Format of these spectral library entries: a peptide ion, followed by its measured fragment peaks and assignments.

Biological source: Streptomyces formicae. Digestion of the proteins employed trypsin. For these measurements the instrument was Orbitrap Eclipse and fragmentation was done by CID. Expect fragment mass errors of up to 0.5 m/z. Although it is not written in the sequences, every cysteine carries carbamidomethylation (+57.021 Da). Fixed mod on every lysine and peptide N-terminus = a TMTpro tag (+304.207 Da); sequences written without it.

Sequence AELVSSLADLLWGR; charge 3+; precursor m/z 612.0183
m/z 232.11 intensité 14 y2
m/z 359.24 intensité 4
m/z 418.20 intensité 54 y3
m/z 419.19 intensité 20 y3 isotope
m/z 428.28 intensité 6
m/z 428.77 intensité 4
m/z 437.22 intensité 5
m/z 437.73 intensité 3
m/z 493.84 intensité 18 b7-H2O^2
m/z 494.33 intensité 16
m/z 494.86 intensité 3
m/z 502.81 intensité 10 b7^2
m/z 503.40 intensité 8
m/z 531.33 intensité 16 y4
m/z 532.28 intensité 8
m/z 538.30 intensité 15 b8^2
m/z 538.92 intensité 17
m/z 595.87 intensité 6 b9^2
m/z 596.38 intensité 6
m/z 600.39 intensité 9 b3-H2O
m/z 618.34 intensité 3 b3
m/z 644.42 intensité 3 y5
m/z 645.41 intensité 2
m/z 652.37 intensité 23 b10^2
m/z 652.99 intensité 42
m/z 700.47 intensité 3
m/z 708.96 intensité 38 b11^2
m/z 709.56 intensité 100
m/z 717.44 intensité 7 b4
m/z 718.41 intensité 4 b4 isotope
m/z 759.45 intensité 11 y6
m/z 760.40 intensité 8
m/z 801.92 intensité 9 b12^2
m/z 802.59 intensité 49
m/z 830.44 intensité 16 y7
m/z 830.91 intensité 6
m/z 831.46 intensité 17
m/z 832.49 intensité 3
m/z 873.50 intensité 4 b6-H2O
m/z 874.51 intensité 3 b6-H2O isotope
How sure: confident

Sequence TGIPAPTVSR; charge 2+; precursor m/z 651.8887
m/z 406.24 intensité 11 b1
m/z 429.00 intensité 10
m/z 430.06 intensité 25
m/z 451.35 intensité 9
m/z 463.26 intensité 12 b2
m/z 515.80 intensité 8
m/z 533.87 intensité 16
m/z 542.29 intensité 12 y5-NH3
m/z 548.43 intensité 20 a3
m/z 576.34 intensité 84 b3
m/z 616.62 intensité 20
m/z 617.06 intensité 22
m/z 619.98 intensité 13
m/z 629.85 intensité 22
m/z 630.48 intensité 13 y6
m/z 630.92 intensité 17
m/z 634.16 intensité 63
m/z 635.26 intensité 8
m/z 637.05 intensité 10
m/z 639.85 intensité 10
m/z 642.91 intensité 93 precursor-H2O^2
m/z 703.42 intensité 9
m/z 727.38 intensité 90 y7
m/z 744.45 intensité 24 b5
m/z 764.41 intensité 8
m/z 843.46 intensité 9
m/z 897.47 intensité 28 y9
m/z 897.99 intensité 10
m/z 899.56 intensité 9
m/z 900.51 intensité 8
m/z 1062.49 intensité 12
m/z 1073.60 intensité 18
m/z 1142.60 intensité 27
m/z 1143.54 intensité 9
m/z 1144.60 intensité 10
m/z 1145.32 intensité 10
m/z 1145.69 intensité 100
m/z 1146.61 intensité 52
m/z 1147.59 intensité 28
m/z 1148.68 intensité 51
How sure: confident